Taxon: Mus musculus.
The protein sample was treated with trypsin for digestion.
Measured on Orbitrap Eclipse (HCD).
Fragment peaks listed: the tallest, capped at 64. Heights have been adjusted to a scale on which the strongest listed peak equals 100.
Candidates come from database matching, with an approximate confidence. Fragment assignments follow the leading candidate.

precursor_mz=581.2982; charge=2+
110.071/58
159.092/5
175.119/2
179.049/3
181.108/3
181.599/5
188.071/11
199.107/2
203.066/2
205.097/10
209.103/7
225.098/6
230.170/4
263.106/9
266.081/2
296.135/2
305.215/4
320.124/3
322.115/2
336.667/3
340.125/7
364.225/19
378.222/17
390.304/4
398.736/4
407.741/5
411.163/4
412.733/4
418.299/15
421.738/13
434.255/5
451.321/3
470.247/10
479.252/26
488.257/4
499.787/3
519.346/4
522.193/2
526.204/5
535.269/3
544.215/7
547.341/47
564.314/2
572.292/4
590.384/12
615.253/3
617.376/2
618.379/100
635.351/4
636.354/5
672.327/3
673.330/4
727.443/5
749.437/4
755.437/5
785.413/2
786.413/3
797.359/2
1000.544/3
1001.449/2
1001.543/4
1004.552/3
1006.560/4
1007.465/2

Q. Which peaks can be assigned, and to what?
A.
imm(H)	110.071
imm(W)	159.092
internal AH-CO	181.108
internal SD	203.066
y1	205.097
internal AH	209.103
internal HS	225.098
internal AHS	296.135
whole tag	305.215
y2	320.124
internal HSD-H2O	322.115
internal HSD	340.125
b4(2+)	378.222
a1	390.304
internal AHSD	411.163
b5-H2O(2+)	412.733
b1	418.299
b5(2+)	421.738
b6-H2O(2+)	470.247
b6(2+)	479.252
a2	519.346
y4-H2O	526.204
y4	544.215
b2	547.341
precursor-H2O(2+)	572.292
a3	590.384
y5	615.253
b3	618.379
a4	727.443
b4	755.437

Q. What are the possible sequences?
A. [TMTpro]-LEAHSDW 95%

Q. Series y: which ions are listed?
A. y1, y2, y4 and y5.

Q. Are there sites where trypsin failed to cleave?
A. None were missed.

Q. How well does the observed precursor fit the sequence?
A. The calculated value is m/z 581.2966, and the resulting error is +2.7 ppm.